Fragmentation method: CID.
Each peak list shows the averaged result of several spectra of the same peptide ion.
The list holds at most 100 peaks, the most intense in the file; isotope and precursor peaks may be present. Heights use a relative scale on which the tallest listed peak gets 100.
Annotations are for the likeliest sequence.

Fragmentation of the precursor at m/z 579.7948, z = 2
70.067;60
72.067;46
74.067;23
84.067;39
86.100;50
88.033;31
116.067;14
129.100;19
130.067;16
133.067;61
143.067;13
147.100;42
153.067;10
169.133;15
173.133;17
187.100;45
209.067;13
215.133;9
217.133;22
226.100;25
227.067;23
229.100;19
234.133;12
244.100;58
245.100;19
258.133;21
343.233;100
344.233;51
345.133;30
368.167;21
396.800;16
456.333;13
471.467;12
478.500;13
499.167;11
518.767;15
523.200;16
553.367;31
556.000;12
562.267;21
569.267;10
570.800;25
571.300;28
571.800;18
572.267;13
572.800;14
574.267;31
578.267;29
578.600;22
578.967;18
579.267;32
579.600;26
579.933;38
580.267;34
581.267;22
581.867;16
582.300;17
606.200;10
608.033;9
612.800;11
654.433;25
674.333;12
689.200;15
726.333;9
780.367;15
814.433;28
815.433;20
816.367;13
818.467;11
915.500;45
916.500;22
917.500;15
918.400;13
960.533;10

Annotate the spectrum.
m/z 343.233: y3
m/z 456.333: y4
m/z 553.367: y5
m/z 654.433: y6
m/z 814.433: y7
m/z 915.500: y8
m/z 244.100: b2
m/z 345.133: b3
m/z 606.200: b5
m/z 816.367: b7
m/z 129.100: y1-H2O
m/z 227.067: b2-NH3
m/z 570.800: prec-H2O^2
m/z 571.300: prec-NH3^2
m/z 70.067: imm(P)
m/z 245.100: b2 iso1
m/z 344.233: y3 iso1
m/z 571.800: prec-NH3^2 iso1
m/z 815.433: y7 iso1
m/z 916.500: y8 iso1
m/z 917.500: y8 iso2

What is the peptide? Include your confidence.
DQTC[Carbamidomethyl]TPIPVK, probability 99%

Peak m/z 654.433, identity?
The peak at m/z 654.433 comes from y6, that is, the last 6 residues (TPIPVK), charge 1+.

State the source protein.
Dihydropyrimidinase (Dpys, Q63150), residues 480 to 489.

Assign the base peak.
At m/z 343.233 the ion is y3, which denotes the last 3 residues (PVK), charge 1+.

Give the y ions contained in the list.
y3, y4, y5, y6, y7 and y8.